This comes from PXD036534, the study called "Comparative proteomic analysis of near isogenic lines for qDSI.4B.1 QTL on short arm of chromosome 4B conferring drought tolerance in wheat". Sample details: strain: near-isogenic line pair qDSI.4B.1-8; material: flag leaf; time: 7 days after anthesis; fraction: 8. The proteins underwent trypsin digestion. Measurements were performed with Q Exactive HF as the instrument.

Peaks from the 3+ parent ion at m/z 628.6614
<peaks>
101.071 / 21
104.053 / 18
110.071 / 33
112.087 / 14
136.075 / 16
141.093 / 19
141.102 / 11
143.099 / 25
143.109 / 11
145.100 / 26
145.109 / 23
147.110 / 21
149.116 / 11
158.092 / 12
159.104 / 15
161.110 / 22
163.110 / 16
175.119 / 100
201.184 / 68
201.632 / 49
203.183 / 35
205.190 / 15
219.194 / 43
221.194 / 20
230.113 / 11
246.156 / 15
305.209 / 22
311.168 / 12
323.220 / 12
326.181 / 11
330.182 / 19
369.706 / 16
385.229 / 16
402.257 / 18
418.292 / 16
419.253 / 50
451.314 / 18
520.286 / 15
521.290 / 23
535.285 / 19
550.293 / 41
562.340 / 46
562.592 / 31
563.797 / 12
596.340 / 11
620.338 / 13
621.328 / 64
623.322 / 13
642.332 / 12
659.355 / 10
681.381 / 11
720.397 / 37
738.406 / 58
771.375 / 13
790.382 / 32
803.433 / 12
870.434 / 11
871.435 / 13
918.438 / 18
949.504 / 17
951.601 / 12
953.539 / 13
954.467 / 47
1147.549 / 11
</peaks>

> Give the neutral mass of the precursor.
1882.962 Da = 3 × (m/z − 1.00728).

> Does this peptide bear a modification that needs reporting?
Yes. The peptide carries the following: an iTRAQ 8-plex tag on the N-terminus.

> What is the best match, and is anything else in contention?
(itraq8)-NMAVTQFEAADARR
Match confidence: 0.99
Other candidates: none close

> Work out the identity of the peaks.
y1: 175.119
b3: 621.328
b1: 419.253
y3(2+): 201.632
b2: 550.293
b4: 720.397
intact tag: 305.209
Imm-Q: 101.071
y6(2+): 330.182
Imm-M: 104.053
y8-17: 918.438
y3: 402.257
b6: 949.504
y3-17: 385.229
Imm-R-17: 112.087
y7-17: 771.375
y11-18(2+): 623.322
y1-17: 158.092
b5-18: 803.433
y6-17: 642.332
y10-17: 1147.549
y6: 659.355

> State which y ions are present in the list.
y1, y3 and y6.

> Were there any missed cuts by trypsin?
Missed cleavages: 1; C-terminal to R13.